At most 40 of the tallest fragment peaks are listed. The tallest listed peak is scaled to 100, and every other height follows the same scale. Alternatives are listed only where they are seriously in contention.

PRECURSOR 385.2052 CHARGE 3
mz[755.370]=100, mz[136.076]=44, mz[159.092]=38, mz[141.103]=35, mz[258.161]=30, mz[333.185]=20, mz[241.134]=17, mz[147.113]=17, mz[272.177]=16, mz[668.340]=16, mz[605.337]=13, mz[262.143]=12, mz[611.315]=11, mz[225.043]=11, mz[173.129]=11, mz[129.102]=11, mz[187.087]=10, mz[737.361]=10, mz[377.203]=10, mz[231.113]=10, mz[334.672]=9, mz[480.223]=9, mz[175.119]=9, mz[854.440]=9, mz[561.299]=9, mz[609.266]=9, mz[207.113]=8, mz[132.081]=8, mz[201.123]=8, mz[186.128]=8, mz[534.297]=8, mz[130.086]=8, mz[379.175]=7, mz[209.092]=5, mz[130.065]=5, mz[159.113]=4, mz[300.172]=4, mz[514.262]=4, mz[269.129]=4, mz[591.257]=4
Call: IWVSGPHTEK
ID confidence: firm, 99%
Modified residues: none; Elemental formula: C53H80N14O15; Theoretical neutral mass: 1152.5928 Da; Error: +0.9 ppm; Matched intensity: 46%; Precursor neutral mass: 1152.594 Da
Identified fragments: 129.102 y1-H2O, 130.086 y1-NH3, 147.113 y1, 159.092 imm. W, 272.177 a2, 300.172 b2, 334.672 y6++, 377.203 y3, 379.175 SGPH internal, 514.262 y4, 611.315 y5, 668.340 y6, 737.361 y7-H2O, 755.370 y7, 854.440 y8

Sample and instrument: Species listed for the study: Spodoptera frugiperda and Trichoplusia ni. Sample conditions: strain: High Five; material: cells; extract: tryptic peptides, high pH reversed-phase prefractionated; method: MaxQuant Andromeda peak list, HCD FTMS. The peptides come from proteins digested with trypsin. Note that fragments of known charge are reported as if singly charged.